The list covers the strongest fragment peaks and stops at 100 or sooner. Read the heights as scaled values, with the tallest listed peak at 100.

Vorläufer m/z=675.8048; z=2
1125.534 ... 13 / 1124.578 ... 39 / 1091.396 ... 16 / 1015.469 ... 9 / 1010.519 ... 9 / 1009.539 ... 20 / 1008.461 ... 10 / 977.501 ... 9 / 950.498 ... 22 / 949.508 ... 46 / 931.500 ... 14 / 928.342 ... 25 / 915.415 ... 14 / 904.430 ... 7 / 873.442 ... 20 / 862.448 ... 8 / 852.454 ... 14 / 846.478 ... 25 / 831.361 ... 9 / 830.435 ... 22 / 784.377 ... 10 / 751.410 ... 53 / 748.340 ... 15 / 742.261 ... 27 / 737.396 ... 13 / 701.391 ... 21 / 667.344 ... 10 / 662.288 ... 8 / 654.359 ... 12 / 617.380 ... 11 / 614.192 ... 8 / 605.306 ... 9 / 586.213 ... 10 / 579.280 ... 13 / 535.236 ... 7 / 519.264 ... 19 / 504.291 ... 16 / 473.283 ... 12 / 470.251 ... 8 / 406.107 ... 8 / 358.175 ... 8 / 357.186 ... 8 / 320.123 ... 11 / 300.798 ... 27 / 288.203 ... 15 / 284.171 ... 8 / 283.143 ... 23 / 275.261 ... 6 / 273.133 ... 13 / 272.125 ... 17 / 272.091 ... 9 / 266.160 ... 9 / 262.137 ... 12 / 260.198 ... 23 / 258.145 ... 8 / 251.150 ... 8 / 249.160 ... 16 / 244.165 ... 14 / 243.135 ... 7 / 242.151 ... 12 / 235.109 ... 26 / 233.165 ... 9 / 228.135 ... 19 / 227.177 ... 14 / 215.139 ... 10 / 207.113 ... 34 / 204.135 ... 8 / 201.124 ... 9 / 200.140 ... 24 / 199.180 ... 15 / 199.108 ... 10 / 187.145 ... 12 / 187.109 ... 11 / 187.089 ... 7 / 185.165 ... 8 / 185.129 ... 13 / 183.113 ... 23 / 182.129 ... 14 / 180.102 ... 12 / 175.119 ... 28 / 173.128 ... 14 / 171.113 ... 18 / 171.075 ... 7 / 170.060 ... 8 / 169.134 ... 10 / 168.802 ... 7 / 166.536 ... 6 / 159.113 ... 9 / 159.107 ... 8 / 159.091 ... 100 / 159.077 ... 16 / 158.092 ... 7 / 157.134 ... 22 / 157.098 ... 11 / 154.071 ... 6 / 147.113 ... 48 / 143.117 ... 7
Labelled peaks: {"147.113": "y1", "260.198": "y2", "737.396": "y5", "406.107": "b3", "742.261": "b6", "928.342": "b7", "1091.396": "b8", "159.091": "Imm-W"}
Best match: C(pyrocam)FDAHQWYLK (40%)
Measured neutral mass: 1349.595 Da

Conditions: Species: Rattus norvegicus. Digestion: trypsin. MS2 spectra: HCD, acquired on Q Exactive.